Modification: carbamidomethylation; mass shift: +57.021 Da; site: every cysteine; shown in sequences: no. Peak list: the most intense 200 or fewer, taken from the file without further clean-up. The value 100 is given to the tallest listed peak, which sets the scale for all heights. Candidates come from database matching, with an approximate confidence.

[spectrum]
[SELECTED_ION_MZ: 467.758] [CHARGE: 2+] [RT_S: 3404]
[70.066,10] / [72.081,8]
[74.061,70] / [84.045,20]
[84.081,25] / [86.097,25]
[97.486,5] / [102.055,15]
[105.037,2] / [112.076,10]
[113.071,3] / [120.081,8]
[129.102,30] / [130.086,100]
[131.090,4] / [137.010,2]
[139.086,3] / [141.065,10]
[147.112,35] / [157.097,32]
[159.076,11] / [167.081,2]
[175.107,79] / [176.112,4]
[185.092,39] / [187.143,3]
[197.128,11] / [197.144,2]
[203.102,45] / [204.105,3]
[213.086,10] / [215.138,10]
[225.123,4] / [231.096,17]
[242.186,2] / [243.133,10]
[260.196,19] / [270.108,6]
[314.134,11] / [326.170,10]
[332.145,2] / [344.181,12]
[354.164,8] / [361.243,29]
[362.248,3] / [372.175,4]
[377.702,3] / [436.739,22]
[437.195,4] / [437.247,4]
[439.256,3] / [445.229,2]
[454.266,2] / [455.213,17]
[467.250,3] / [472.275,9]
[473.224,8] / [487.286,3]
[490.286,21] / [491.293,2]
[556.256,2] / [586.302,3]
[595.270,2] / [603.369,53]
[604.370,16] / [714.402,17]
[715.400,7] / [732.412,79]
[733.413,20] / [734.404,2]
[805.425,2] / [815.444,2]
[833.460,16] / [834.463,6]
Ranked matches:
1. TTELETLK [99%]
Modifications: none | Theoretical neutral mass: 933.5019 Da | Bond coverage: 7 of 7 | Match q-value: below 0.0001
Fragment assignments: a(1) 74.061, imm E-H2O 84.045, imm K-NH3 84.081, imm L/I 86.097, imm E 102.055, y(1)-H2O 129.102, y(1)-NH3 130.086, y(1)-NH3+i 131.090, y(1) 147.112, a(2) 175.107, a(2)+i 176.112, b(2)-H2O 185.092, int TL-CO 187.143, int TL-H2O 197.128, b(2) 203.102, b(2)+i 204.105, int TE-H2O 213.086, int TL 215.138, int EL-H2O 225.123, int TE 231.096, y(2)-H2O 242.186, int EL 243.133, y(2) 260.196, b(3)-H2O 314.134, int TEL-H2O 326.170, b(3) 332.145, int TEL 344.181, int ELE-H2O 354.164, y(3) 361.243, y(3)+i 362.248, int ELE 372.175, b(4) 445.229, y(4)-H2O 472.275, int TELE 473.224, y(4) 490.286, y(4)+i 491.293, b(5)-H2O 556.256, y(5) 603.369, y(5)+i 604.370, y(6)-H2O 714.402, y(6)-H2O+i 715.400, y(6) 732.412, y(6)+i 733.413, y(7)-H2O 815.444, y(7) 833.460, y(7)+i 834.463

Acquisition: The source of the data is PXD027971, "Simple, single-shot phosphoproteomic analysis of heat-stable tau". Organisms in this study: Macaca mulatta and Rattus norvegicus. Proteins were digested with trypsin. Instrument = Q Exactive.